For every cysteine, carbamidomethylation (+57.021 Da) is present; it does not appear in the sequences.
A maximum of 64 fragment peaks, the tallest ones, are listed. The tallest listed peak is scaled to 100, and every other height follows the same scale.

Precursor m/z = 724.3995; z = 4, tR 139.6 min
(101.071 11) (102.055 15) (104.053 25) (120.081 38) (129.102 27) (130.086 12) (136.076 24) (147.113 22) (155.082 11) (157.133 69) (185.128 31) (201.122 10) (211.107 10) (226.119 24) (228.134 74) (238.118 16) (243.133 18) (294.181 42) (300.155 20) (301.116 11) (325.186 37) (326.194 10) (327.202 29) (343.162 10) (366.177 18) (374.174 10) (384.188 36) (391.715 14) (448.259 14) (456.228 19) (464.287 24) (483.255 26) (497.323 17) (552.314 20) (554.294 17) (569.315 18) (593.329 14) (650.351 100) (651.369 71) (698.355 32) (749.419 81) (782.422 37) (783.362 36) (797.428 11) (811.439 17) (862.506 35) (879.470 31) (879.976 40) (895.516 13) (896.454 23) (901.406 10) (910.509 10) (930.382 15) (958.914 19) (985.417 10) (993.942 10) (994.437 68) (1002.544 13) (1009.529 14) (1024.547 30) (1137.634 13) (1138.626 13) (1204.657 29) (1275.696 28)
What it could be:
1) VQVPQVMLELPGTQVAGGDLLVGEGIFK, very strong
Modifications: none; Theoretical neutral mass: 2893.5623 Da; Precursor mass error: +2.3 ppm; Intensity explained: 65%; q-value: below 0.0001; From protein: Periaxin (Prx, O55103); Precursor neutral mass: 2893.569 Da
Matched peaks: y6+ 650.351 | y7+ 749.419 | b2+ 228.134 | y2+ 294.181 | y18++ isotope 879.976 | imm F 120.081 | b7+ 782.422 | int(QVP) 325.186 | int(PGTQ) 384.188 | y8+ 862.506 | int(PQVMLE) 698.355 | y18++ 879.470 | b9+ 1024.547 | y12+ 1204.657 | b3+ 327.202 | y13+ 1275.696 | y1-H2O+ 129.102 | int(PGTQV) 483.255 | imm M 104.053 | int(PQ) 226.119 | y4+ 464.287 | y1+ 147.113 | int(EGI) 300.155 | b5+ 552.314 | int(PQVM) 456.228 | int(LE) 243.133 | int(PQVML) 569.315 | int(PGTQVA) 554.294 | imm E 102.055 | y5+ 593.329 | b10+ 1137.634 | y1-NH3+ 130.086 | int(PG) 155.082 | imm Q 101.071 | int(AGGD) 301.116 | b2-NH3+ 211.107 | int(MLE) 374.174 | int(GGDL) 343.162

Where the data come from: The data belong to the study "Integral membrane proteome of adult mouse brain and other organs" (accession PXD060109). The origin of the sample is Mus musculus. The digest was prepared with trypsin.